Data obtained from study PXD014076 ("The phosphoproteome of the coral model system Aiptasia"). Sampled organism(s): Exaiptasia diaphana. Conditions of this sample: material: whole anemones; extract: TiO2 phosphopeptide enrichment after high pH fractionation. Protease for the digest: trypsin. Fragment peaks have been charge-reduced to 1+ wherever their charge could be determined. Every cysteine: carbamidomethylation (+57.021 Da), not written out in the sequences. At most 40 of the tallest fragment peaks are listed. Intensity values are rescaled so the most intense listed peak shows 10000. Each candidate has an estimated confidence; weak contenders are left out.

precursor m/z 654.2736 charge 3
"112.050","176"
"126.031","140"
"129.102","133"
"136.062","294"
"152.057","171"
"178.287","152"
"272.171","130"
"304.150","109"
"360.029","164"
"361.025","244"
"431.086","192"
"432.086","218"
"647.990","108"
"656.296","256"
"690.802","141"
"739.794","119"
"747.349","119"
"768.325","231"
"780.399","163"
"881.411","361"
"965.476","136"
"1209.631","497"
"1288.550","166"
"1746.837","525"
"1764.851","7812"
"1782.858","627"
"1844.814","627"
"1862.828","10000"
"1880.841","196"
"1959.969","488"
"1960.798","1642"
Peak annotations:
m/z 1960.798: parent
m/z 656.296: b12-H3PO4++
m/z 272.171: y2
m/z 739.794: b13-H3PO4++
Best match: GS[Phospho]REPSYHGSRDS[Phospho]LPR 20% or GSREPS[Phospho]YHGSRDS[Phospho]LPR 10% or GSREPSYHGS[Phospho]RDS[Phospho]LPR 10% or other 60%
Localization is not certain.
Observed mass: 1959.799 Da